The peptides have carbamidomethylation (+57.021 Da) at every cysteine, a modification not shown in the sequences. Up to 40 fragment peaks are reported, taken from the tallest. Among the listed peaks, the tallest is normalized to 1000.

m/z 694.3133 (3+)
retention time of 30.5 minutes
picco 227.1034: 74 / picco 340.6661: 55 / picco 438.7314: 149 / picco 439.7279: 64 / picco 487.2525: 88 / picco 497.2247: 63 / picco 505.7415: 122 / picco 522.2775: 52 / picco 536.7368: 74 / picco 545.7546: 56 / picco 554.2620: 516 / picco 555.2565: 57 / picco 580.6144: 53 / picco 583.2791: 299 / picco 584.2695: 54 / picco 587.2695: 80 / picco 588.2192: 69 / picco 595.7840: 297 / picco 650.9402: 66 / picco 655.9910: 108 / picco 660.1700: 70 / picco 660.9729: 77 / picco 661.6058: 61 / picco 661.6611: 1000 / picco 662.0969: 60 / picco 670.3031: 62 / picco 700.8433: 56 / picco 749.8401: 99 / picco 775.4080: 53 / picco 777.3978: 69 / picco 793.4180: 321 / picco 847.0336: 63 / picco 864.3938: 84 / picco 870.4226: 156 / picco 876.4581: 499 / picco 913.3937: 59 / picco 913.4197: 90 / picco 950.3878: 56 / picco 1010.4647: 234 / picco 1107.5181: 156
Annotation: y8+ 913.4197 | y9+ +P 1010.4647 | y9++ 505.7415 | y10+ +P 1107.5181 | y10++ 554.2620 | y13++ +PLT[Phospho] 749.8401 | b5+ 583.2791 | b6++ +P 340.6661 | b7+ +L 793.4180 | y2-NH3+ 227.1034 | y9-NH3++ 497.2247 | y10-NH3++ 545.7546 | y11-H3PO4++ 595.7840 | y13-H3PO4++ 700.8433 | b7-H2O+ 775.4080 | b8-H3PO4+ 876.4581 | b8-H3PO4++ 438.7314 | b9-H3PO4++ 487.2525 | b16-H3PO4++ 870.4226 | p-H3PO4+++ 661.6611
Call: ERPAEPLT[Phospho]PPPSYGHQPQ [very likely]
Mods: phosphorylation on T8
Elemental formula: C89H134N25O31P
Monoisotopic mass: 2079.9415 Da
Error: -11.3 ppm
Matched intensity: 77%
Bond coverage: 6 of 17
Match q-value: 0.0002
Protein: Transforming growth factor beta-1-induced transcript 1 protein (TGFB1I1, O43294)
Species: Homo sapiens
Measured neutral mass: 2079.918 Da
Cleavage: one end was not made by the enzyme

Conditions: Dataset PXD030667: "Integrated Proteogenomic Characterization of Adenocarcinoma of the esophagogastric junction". The origin of the sample is Homo sapiens. The digesting enzyme was trypsin. Tandem mass spectra were obtained on autoflex.